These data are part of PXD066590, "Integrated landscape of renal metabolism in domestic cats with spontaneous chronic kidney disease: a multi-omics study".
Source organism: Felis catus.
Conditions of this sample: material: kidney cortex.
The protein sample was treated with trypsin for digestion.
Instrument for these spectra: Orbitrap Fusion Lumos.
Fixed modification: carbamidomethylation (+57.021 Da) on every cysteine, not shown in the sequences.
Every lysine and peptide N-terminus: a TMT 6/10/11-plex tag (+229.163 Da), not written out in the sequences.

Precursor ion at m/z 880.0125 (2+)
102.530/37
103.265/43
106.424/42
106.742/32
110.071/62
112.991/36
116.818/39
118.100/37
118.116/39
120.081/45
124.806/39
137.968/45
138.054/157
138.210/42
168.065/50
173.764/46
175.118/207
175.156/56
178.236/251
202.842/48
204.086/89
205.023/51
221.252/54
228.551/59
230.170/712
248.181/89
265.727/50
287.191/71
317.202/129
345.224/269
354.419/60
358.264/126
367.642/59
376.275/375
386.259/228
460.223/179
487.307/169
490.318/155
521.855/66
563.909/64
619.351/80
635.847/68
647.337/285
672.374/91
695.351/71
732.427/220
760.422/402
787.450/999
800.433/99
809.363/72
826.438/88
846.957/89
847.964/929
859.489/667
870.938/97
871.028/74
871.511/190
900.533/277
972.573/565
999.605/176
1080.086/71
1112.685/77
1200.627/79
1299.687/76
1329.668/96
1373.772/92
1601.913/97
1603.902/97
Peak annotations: 376.275 y1 +K, 490.318 y2 +N, 787.450 y5 +PAE, 900.533 y6 +L, 999.605 y7 +V, 1112.685 y8 +I, 1373.772 y10 +TC, 287.191 b1 +G, 386.259 b2 +V, 487.307 b3 +T, 647.337 b4 +C, 760.422 b5 +I, 859.489 b6 +V, 972.573 b7 +L, 358.264 a2, 732.427 a5, 230.170 cleaved tag
Possible identities:
1. GVTCIVLPAENK (secure, 99%)
Modifications: only the fixed ones
Chemical formula: C72[13C]8H137N17[15N]2O22S
Error: -0.6 ppm
Share of listed intensity explained: 53%
Bond coverage: 9 of 11
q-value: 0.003
Protein match: Lon protease homolog, mitochondrial (LONP1, A0ABI7ZML1)
Residues: 907-918
Precursor neutral mass: 1758.010 Da
Peptide ends: one end was not made by the enzyme
Residues whose order the peaks leave open: P8-E10